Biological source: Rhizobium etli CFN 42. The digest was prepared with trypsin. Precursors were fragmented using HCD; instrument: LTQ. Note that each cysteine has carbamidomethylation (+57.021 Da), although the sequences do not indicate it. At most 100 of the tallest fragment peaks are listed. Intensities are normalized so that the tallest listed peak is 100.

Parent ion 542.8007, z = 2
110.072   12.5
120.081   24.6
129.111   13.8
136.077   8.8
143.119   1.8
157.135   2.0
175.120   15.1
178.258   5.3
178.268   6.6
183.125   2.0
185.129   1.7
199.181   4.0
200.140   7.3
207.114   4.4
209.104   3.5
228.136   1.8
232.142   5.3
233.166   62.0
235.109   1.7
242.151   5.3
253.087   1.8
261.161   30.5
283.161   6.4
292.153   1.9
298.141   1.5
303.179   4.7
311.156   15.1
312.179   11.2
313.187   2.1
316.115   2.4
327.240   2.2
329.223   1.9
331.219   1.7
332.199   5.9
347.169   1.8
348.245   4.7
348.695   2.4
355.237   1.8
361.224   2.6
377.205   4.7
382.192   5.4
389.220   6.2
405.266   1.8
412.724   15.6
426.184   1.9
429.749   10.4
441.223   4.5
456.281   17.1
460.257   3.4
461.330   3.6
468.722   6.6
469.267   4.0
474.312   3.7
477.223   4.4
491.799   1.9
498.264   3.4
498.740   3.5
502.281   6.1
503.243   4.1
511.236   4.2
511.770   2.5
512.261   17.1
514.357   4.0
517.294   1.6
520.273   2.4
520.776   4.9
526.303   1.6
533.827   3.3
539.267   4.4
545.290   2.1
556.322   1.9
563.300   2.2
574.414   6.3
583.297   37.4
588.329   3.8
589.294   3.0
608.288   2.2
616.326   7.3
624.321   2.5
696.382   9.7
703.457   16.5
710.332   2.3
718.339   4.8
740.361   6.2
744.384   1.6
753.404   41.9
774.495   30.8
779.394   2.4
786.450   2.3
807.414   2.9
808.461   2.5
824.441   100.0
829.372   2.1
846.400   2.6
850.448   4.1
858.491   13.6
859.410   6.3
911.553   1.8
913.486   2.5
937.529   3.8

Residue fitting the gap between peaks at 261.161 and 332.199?
A residue mass of 71.037, that of alanine (A), matches the observed gap of 71.038.

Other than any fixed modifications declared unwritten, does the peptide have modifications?
Nope.

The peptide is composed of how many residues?
It has 10 residues.

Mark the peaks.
{"175.120": "y1 +R", "312.179": "y2 +H", "441.223": "y3 +E", "512.261": "y4 +A", "583.297": "y5 +A", "292.153": "y5++", "696.382": "y6 +L", "348.695": "y6++", "753.404": "y7 +G", "377.205": "y7++", "824.441": "y8 +A", "412.724": "y8++", "937.529": "y9 +L", "469.267": "y9++", "261.161": "b2 +FL", "332.199": "b3 +A", "389.220": "b4 +G", "807.414": "y8-NH3", "460.257": "y9-H2O++", "233.166": "a2", "361.224": "a4", "157.135": "internal-LA-CO", "185.129": "internal-LA", "242.151": "internal-LAG", "313.187": "internal-AGLA", "355.237": "internal-LAGL", "110.072": "immonium H", "120.081": "immonium F"}

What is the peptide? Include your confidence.
#1 FLAGLAAEHR | 99%

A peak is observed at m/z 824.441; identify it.
Identity of m/z 824.441: y8 - the last 8 residues (AGLAAEHR), charge 1+.